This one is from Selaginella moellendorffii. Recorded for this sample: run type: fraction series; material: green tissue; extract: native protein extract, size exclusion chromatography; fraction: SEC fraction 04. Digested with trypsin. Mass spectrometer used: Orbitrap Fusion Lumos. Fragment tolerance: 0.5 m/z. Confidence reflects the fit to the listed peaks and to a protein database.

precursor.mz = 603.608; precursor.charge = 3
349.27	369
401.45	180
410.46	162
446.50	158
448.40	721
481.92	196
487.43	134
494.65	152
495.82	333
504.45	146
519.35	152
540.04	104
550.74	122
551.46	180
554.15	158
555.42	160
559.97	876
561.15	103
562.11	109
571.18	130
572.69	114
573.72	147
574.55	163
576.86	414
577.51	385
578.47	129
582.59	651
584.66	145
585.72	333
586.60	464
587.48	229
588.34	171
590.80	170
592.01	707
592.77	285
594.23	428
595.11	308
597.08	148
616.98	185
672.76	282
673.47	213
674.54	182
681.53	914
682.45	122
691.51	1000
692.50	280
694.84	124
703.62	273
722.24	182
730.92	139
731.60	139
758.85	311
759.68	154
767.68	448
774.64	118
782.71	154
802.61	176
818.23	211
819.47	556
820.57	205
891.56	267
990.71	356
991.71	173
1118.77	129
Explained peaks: y3 at 349.27 | y4 at 448.40 | y5 at 577.51 | y6 at 691.51 | y7 at 819.47 | y7 2+ at 410.46 | y12 2+ at 703.62 | y13 2+ at 767.68 | b4 at 519.35 | b7 at 891.56 | b7 2+ at 446.50 | b8 at 990.71 | b8 2+ at 495.82 | b9 at 1118.77 | b9 2+ at 559.97 | b10 2+ at 616.98 | b11 2+ at 681.53 | b12 2+ at 730.92 | b13 2+ at 774.64 | b14 2+ at 818.23 | y6-H2O at 673.47 | y5 isotope at 578.47 | y6 isotope at 692.50 | y7 isotope at 820.57 | b8 isotope at 991.71
Sequences that fit:
#1 M[+15.9949]QQDKEDVQNEVSSR, high
Modified residues: oxidation on M1
Chemical formula: C70H117N23O31S
Monoisotopic mass: 1807.8007 Da
Matched intensity: 51%
Bond coverage: 11 of 14
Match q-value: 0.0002
Neutral mass: 1807.802 Da
Order not fixed by the main ion series: M1-Q2, K5-D7